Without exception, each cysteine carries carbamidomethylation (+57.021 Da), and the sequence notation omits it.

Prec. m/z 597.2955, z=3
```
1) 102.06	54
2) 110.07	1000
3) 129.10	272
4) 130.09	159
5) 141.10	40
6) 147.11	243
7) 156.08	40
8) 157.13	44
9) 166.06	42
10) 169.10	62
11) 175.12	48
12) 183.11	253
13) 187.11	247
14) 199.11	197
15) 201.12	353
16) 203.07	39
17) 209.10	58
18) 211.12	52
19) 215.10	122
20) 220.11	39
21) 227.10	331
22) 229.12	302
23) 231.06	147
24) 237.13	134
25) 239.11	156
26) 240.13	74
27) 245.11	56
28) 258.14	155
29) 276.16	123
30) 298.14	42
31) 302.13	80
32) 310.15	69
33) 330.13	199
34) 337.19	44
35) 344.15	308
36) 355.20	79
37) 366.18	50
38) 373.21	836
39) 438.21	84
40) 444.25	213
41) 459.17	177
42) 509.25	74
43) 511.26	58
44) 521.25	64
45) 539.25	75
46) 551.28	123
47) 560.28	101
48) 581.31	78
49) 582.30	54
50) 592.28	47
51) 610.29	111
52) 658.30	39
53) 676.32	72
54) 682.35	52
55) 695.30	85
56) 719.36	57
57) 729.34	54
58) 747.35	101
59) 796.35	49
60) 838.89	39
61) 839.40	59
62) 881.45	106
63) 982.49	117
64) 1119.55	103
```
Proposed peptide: IDDVEVHTAQTHAPEK - 99%
Modifications: none | Monoisotopic mass: 1788.8642 Da | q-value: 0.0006 | Neutral mass: 1788.865 Da | Specificity: one end was not made by the enzyme | Stretches of unproven order: V4-V6, A9-Q10
Annotation:
102.06: immonium E
110.07: immonium H
129.10: y1-H2O
130.09: y1-NH3
141.10: int(AP-CO)
147.11: y1
169.10: int(AP)
187.11: y3(2+)
199.11: int(PE-CO)
201.12: a2
203.07: int(DD-CO)
209.10: int(HA)
211.12: int(HT-CO)
215.10: int(DV)
227.10: int(PE)
229.12: b2
231.06: int(DD)
237.13: int(VH)
239.11: int(HT)
258.14: y2-H2O
276.16: y2
298.14: int(APE)
310.15: int(HTA)
330.13: int(DDV)
344.15: b3
355.20: y3-H2O
366.18: int(EVH)
373.21: y3
438.21: int(HTAQ)
444.25: y4
459.17: int(DDVE)
551.28: y10-H2O(2+)
560.28: y10(2+)
581.31: y5
682.35: y6
838.89: y15(2+)
839.40: y15(2+)+i
881.45: y8
982.49: y9
1119.55: y10

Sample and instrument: The sample originates from Rattus norvegicus. Sample conditions: method: nanoLC-MS/MS, data-dependent acquisition, label-free. Protease used: trypsin.